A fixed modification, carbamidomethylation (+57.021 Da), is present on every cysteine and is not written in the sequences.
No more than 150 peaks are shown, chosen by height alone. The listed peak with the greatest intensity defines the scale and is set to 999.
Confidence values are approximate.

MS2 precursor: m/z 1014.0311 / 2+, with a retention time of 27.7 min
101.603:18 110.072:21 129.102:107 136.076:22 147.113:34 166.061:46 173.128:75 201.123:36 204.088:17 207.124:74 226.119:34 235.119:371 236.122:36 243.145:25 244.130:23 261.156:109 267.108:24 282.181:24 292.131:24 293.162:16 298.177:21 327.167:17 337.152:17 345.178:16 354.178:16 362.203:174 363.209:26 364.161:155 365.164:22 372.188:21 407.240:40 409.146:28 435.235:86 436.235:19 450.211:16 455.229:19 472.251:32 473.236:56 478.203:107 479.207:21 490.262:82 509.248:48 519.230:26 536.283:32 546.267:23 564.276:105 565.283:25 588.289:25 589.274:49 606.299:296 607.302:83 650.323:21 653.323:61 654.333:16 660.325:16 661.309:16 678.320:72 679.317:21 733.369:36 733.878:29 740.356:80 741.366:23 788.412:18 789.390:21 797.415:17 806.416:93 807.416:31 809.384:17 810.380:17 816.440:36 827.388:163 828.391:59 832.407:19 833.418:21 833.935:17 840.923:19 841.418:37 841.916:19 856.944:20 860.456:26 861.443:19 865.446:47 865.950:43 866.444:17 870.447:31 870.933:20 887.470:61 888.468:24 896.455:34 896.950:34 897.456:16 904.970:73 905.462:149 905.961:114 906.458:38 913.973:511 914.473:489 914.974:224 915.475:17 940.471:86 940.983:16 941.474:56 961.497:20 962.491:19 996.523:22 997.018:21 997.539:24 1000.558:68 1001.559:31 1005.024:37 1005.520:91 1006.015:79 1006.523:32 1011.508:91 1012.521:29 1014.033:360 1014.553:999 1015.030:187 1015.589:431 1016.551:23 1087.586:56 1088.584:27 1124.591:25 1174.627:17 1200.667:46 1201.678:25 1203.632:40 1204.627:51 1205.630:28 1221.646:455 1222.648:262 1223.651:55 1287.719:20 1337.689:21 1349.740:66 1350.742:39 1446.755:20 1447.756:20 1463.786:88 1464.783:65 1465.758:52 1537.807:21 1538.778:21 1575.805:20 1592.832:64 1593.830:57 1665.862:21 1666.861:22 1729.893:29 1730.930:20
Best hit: SLPHENKPLALSSYQTNK
Probability: 0.99
Not ruled out: none
Elemental formula: C89H143N25O29
Bonds covered: 16 of 17
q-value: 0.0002
Measured neutral mass: 2026.048 Da
Marked peaks:
110.07: Imm-H
129.10: y1-H2O
136.08: Imm-Y
147.11: y1
173.13: a2
201.12: b2
207.12: int. PH-CO
235.12: int. PH
236.12: int. PH isotope
243.15: y2-H2O
244.13: y2-NH3
261.16: y2
267.11: int. HE
282.18: int. PLA
292.13: int. YQ
298.18: b3
345.18: y3-NH3
354.18: int. ENK-H2O
362.20: y3
363.21: y3 isotope
364.16: int. PHE
365.16: int. PHE isotope
372.19: int. ENK
407.24: a4
435.24: b4
436.24: b4 isotope
472.25: y4-H2O
473.24: y4-NH3
478.20: int. PHEN
479.21: int. PHEN isotope
490.26: y4
509.25: int. HENK
536.28: a5
546.27: b5-H2O
564.28: b5
565.28: b5 isotope
606.30: int. PHENK
607.30: int. PHENK isotope
650.32: a6
653.32: y5
678.32: b6
740.36: y6
741.37: y6 isotope
788.41: b7-H2O
789.39: b7-NH3
806.42: b7
807.42: b7 isotope
809.38: y7-H2O
827.39: y7
828.39: y7 isotope
865.45: y15 2+
865.95: y15 2+ isotope
866.44: y15 2+ 2nd isotope
904.97: y16-H2O 2+
905.46: y16-NH3 2+
905.96: y16-NH3 2+ isotope
906.46: y16-NH3 2+ 2nd isotope
913.97: y16 2+
914.47: y16 2+ isotope
914.97: y16 2+ 2nd isotope
915.48: y16 2+ 3rd isotope
940.47: y8
941.47: y8 isotope
1005.02: precursor-H2O 2+
1005.52: precursor-NH3 2+
1006.02: precursor-NH3 2+ isotope
1006.52: precursor-NH3 2+ 2nd isotope
1011.51: y9
1014.03: precursor 2+
1016.55: b9
1087.59: b10
1088.58: b10 isotope
1124.59: y10
1200.67: b11
1201.68: b11 isotope
1203.63: y11-H2O
1204.63: y11-NH3
1205.63: y11-NH3 isotope
1221.65: y11
1222.65: y11 isotope
1223.65: y11 2nd isotope
1349.74: y12
1350.74: y12 isotope
1446.76: y13-NH3
1447.76: y13-NH3 isotope
1463.79: y13
1464.78: y13 isotope
1537.81: b14
1575.81: y14-NH3
1592.83: y14
1593.83: y14 isotope
1665.86: b15
1666.86: b15 isotope
1729.89: y15

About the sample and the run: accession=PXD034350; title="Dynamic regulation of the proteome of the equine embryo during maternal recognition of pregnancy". Sample origin: Equus caballus. Sample details: material: embryo (conceptus). Digestion of the proteins employed trypsin. Instrument: Q Exactive HF; fragmentation: HCD.